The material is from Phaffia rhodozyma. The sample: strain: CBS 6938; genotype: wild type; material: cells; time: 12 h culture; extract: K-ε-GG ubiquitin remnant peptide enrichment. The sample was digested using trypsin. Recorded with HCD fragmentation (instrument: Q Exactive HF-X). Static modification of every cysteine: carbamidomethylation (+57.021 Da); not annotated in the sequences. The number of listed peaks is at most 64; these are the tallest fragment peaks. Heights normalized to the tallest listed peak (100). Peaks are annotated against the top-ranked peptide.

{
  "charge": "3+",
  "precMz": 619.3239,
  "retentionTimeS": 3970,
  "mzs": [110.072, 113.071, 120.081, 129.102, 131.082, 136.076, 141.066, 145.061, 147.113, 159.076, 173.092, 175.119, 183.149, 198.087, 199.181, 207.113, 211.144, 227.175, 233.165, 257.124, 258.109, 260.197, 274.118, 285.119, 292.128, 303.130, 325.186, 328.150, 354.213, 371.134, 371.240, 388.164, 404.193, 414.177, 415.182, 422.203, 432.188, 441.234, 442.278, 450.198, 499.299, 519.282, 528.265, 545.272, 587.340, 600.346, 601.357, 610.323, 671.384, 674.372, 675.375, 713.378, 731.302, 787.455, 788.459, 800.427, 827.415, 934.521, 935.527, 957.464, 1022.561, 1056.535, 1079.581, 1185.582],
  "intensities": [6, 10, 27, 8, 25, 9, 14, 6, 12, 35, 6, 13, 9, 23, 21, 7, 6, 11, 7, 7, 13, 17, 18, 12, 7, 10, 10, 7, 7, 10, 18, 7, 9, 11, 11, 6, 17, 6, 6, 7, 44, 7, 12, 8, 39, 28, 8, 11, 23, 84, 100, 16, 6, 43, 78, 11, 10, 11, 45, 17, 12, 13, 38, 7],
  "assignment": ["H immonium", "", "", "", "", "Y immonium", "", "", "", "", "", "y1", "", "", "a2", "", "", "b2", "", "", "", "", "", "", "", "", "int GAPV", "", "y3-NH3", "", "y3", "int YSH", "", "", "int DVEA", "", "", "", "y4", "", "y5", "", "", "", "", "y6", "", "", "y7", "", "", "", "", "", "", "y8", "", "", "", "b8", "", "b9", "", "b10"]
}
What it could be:
1. ILYSHLDDVEATGAPVR - 99%
PTMs: none
Molecular formula: C82H130N22O27
Calculated mass: 1854.9476 Da
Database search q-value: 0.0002
Source protein: Aconitate hydratase, mitochondrial (A0A0F7STB4)
Protein's organism: Phaffia rhodozyma
Neutral mass: 1854.950 Da
Residues whose order the peaks leave open: Y3-D8, P15-V16
Looks chimeric with: GTGSFISPTELK [z=2] - y1 147.113, b2 159.076, y2 260.197, b4 303.130, b5 450.198, y5 587.340, y6 674.372, y7 787.455, y8 934.521